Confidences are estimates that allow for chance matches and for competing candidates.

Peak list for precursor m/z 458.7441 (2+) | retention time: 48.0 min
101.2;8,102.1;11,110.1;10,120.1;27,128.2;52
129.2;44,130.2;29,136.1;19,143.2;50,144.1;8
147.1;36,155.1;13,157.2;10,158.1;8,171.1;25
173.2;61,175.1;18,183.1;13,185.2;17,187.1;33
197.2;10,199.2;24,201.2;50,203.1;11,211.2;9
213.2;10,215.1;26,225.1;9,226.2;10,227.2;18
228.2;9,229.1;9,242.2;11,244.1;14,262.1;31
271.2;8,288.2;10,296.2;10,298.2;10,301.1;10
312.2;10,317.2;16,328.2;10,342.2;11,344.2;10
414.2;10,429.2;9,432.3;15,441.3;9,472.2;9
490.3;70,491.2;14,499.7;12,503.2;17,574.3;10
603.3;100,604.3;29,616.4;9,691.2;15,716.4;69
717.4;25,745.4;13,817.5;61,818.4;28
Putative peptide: VTILC(+125.05)DK (confident, 99%)
PTMs: N-ethylmaleimide on C5
Chemical formula: C40H69N9O13S
Calculated mass: 915.4736 Da
Intensity explained: 45%
Fragment matches:
* 147.1 = y1
* 173.2 = a2
* 183.1 = b2-H2O
* 201.2 = b2
* 244.1 = y2-H2O
* 262.1 = y2
* 296.2 = b3-H2O
* 472.2 = y3-H2O
* 490.3 = y3
* 491.2 = y3 M+1
* 603.3 = y4
* 604.3 = y4 M+1
* 716.4 = y5
* 717.4 = y5 M+1
* 817.5 = y6
* 818.4 = y6 M+1

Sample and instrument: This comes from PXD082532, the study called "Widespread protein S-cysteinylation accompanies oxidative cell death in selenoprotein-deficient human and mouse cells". The study's record names Homo sapiens and Mus musculus. The study asks whether disrupting selenocysteine metabolism upstream of GPX4 drives oxidative cell death, measuring protein S-cysteinylation. PSTK-knockout human HT-1080 cells and Txnrd1-knockout mouse Pfa1 cells were treated with or without buthionine sulfoximine to deplete glutathione, in the presence of liproxstatin-1, and cysteinylated, NEM-capped and unmodified cysteines were quantified in the same run. Enzymatic digestion was performed using trypsin. Spectra from Orbitrap Fusion Lumos, fragmentation method HCD. Fragment masses are of low resolution, good to about 0.5 m/z.